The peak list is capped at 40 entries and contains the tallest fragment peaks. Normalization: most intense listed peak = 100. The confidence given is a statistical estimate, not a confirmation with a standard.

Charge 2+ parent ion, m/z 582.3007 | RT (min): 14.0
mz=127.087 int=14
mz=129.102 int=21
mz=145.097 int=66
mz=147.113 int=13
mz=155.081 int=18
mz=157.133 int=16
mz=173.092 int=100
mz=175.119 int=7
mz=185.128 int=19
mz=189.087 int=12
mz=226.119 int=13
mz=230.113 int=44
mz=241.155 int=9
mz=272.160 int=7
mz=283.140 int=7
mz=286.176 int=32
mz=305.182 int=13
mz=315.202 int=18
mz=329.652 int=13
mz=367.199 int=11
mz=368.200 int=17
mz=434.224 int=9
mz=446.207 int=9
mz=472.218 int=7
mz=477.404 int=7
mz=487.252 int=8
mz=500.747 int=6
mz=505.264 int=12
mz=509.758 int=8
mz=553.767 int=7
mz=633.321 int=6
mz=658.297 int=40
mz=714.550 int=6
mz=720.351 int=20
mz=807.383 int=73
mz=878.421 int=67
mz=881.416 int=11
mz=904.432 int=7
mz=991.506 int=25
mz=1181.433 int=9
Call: TALASSQAESAK [near certain]
Modifications: none
Formula: C47H82N14O20
Theoretical neutral mass: 1162.5830 Da
Matched intensity: 65%
Backbone bonds with an ion: 9 of 11
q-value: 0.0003
From protein: Kelch repeat-containing proteins (A0A0F7SWA7)
Position in protein: 1182-1193
Taxon: Phaffia rhodozyma
Order not shown by the fragments: T1-A2, S10-A11
Assignments:
- 173.092: b(2)
- 807.383: y(8)
- 878.421: y(9)
- 145.097: a(2)
- 286.176: b(3)
- 991.506: y(10)
- 129.102: y(1)-H2O
- 720.351: y(7)
- 185.128: int(AL)
- 155.081: b(2)-H2O
- 157.133: int(AL-CO)
- 305.182: y(3)
- 147.113: y(1)
- 505.264: y(5)
- 434.224: y(4)
- 487.252: y(5)-H2O
- 272.160: int(LAS)
- 633.321: y(6)

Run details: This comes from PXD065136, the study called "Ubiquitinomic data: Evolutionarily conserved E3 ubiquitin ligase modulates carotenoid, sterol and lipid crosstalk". Material from Phaffia rhodozyma was analysed. Sample conditions: strain: CBS 6938; material: cells; time: 12 h culture; extract: K-ε-GG ubiquitin remnant peptide enrichment. The protease used was trypsin. Setup: Q Exactive HF-X, HCD.